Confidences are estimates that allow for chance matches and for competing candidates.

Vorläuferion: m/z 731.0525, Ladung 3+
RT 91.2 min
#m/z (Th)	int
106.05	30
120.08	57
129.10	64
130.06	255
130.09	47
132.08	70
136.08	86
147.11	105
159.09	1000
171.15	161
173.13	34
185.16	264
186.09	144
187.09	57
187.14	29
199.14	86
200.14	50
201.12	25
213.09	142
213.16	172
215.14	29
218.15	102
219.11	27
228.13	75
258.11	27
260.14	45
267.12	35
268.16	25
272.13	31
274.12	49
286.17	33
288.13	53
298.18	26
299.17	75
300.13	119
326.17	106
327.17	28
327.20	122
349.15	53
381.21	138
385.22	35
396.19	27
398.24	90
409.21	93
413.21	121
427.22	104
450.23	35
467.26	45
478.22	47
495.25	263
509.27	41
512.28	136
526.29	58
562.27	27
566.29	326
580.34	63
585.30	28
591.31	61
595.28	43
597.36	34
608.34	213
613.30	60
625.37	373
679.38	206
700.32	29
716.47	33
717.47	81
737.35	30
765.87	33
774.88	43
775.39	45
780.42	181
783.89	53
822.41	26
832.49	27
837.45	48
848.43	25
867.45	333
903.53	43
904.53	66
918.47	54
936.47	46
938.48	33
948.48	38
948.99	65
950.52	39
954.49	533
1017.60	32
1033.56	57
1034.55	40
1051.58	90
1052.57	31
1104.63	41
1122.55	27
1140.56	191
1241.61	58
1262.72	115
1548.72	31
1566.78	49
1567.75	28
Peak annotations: 159.09 is imm W, 954.49 is y9, 625.37 is b6, 867.45 is y8, 566.29 is y5, 185.16 is a2, 495.25 is y4, 608.34 is b6-NH3, 679.38 is y6, 1140.56 is y10, 780.42 is y7, 213.16 is b2, 186.09 is internal NA, 213.09 is internal PD, 381.21 is y3, 512.28 is b5, 327.20 is b3, 413.21 is internal LNAN, 300.13 is internal NAN, 326.17 is internal IPD, 147.11 is y1, 427.22 is internal PDLT, 218.15 is y2, 398.24 is b4, 1051.58 is b10, 136.08 is imm Y, 299.17 is internal LNA, 228.13 is internal LN, 129.10 is y1-H2O, 613.30 is internal PDLTW, 1241.61 is y11, 1033.56 is b10-H2O, 288.13 is internal TW, 783.89 is y14(2+), 349.15 is internal ANY, 200.14 is y2-H2O, 274.12 is internal WS, 1566.78 is y14, 837.45 is b8, 130.09 is y1-NH3, 478.22 is y4-NH3, 936.47 is y9-H2O, 775.39 is y14-H2O(2+) isotope, 260.14 is internal TW-CO, 774.88 is y14-H2O(2+), 1034.55 is b10-NH3, 950.52 is b9, 286.17 is internal TLA, 700.32 is internal PDLTWS, 215.14 is internal LT, 187.14 is internal LT-CO, 1122.55 is y10-H2O, 562.27 is y10-NH3(2+), 201.12 is y2-NH3, 268.16 is internal TLA-H2O
Call: VLNANIPDLTWSSTLANYAK
Posterior probability: 99%
Could also be: nothing close
Modifications: none
Theoretical neutral mass: 2190.1321 Da
Mass error: +1.6 ppm
Cleavages seen: 17 of 19
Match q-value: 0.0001
Protein match: SCP domain-containing protein (AXG93_406s1220, A0A176VBE3)
Protein's organism: Marchantia polymorpha
Observed mass: 2190.136 Da

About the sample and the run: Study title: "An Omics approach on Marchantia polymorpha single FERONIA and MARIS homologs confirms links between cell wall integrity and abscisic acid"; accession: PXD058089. The sample under study is from Marchantia polymorpha. Sample details: run type: fraction series; material: thallus with rhizoids; pooled conditions: Tak-1, Tak-2, Mpfer-1, Mpmri-1; extract: strong cation exchange fractionation; fraction: SCX fraction 7. Protease used: trypsin. Instrument: Q Exactive Plus, HCD.